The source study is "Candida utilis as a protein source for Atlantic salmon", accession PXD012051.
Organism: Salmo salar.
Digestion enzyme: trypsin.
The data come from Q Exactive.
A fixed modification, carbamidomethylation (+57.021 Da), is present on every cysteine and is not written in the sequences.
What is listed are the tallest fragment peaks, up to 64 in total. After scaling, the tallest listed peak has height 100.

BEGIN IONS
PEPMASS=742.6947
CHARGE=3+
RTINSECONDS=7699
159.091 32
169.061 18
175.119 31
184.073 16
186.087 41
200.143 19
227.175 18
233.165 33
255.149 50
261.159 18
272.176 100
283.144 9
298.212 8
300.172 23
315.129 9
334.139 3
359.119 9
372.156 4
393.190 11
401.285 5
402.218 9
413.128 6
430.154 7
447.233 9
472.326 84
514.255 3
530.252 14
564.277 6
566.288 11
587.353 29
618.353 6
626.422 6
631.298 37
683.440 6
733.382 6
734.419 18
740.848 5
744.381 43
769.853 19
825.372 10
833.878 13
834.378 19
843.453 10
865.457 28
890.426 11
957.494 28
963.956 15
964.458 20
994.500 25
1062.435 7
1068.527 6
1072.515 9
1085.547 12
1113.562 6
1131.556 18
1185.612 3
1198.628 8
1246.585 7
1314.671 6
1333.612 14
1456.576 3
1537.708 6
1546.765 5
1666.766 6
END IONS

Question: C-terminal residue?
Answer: R, that is, arginine.

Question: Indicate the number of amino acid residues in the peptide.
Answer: Its length is 18 residues.

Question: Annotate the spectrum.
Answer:
175.119 y1+ +R
401.285 y3+ +IL
472.326 y4+ +A
587.353 y5+ +N[Deamidated]
734.419 y6+ +F
865.457 y7+ +M
994.500 y8+ +E
1131.556 y9+ +H
566.288 y9++
1246.585 y10+ +D
1333.612 y11+ +S
740.848 y12++ +F
1537.708 y13+ +G
1666.766 y14+ +E
833.878 y14++
890.426 y15++ +I
963.956 y16++ +F
300.172 b2+ +WI
447.233 b3+ +F
1113.562 y9-H2O+
825.372 y14-NH3++
272.176 a2+
227.175 internal-IL
233.165 internal-IF-CO
261.159 internal-IF
298.212 internal-AIL
334.139 internal-EGF
159.091 imm W
834.378 y14++ isotope
964.458 y16++ isotope

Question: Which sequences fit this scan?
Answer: WIFIEGFSDHEMFN[Deamidated]AILR
Match probability: 0.99
Alternatives: -

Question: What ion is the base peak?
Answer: m/z 272.176 is labelled a2+, which refers to the first 2 residues (WI), charge 1+, minus CO.